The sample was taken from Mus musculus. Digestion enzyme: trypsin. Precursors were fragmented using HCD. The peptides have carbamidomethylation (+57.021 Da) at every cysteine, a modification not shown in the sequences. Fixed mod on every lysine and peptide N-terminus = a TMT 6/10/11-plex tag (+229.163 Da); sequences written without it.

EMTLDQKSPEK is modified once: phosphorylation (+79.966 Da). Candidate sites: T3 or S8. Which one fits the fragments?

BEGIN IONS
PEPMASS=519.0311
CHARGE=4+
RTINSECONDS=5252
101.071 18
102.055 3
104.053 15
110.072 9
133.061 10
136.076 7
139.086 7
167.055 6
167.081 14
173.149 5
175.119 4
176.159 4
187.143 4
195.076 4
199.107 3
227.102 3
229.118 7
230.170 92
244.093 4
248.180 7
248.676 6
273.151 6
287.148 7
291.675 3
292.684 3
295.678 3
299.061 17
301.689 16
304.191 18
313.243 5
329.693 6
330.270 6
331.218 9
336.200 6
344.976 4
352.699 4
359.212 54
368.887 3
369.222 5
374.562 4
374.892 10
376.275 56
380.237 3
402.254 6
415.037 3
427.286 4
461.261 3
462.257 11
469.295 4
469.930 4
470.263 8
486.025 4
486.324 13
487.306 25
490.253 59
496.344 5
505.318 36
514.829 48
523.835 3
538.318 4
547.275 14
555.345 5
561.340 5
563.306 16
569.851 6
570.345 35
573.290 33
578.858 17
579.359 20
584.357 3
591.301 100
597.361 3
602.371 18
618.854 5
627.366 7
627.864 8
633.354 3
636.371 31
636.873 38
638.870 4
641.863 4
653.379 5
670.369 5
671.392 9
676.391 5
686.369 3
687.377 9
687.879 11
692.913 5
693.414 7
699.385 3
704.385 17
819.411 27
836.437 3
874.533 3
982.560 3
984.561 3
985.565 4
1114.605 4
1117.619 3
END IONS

Site: S8. Peptide: EMTLDQKS(+79.97)PEK. For b3 at 591.301, b4 at 704.385 and b5 at 819.411, S8 gives a match and placement on T3 gives none.

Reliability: 99%
Peak annotations: 101.071 = imm Q, 102.055 = imm E, 104.053 = imm M, 199.107 = internal PE-CO, 227.102 = internal PE, 229.118 = internal LD, 230.170 = tag ion, 244.093 = internal DQ, 292.684 = y3-H2O^2, 301.689 = y3^2, 331.218 = a1, 336.200 = y4-H3PO4^2, 359.212 = b1, 376.275 = y1, 462.257 = a2, 486.324 = internal QK, 487.306 = y2-H2O, 490.253 = b2, 505.318 = y2, 514.829 = y5-H3PO4^2, 563.306 = a3, 573.290 = b3-H2O, 578.858 = y6-H3PO4^2, 579.359 = y6-H3PO4^2+i, 584.357 = y3-H2O, 591.301 = b3, 602.371 = y3, 636.371 = y7-H3PO4^2, 636.873 = y7-H3PO4^2+i, 671.392 = y4-H3PO4, 676.391 = a4, 686.369 = b4-H2O, 687.377 = b8-H3PO4^2, 687.879 = b8-H3PO4^2+i, 692.913 = y8-H3PO4^2, 693.414 = y8-H3PO4^2+i, 704.385 = b4, 819.411 = b5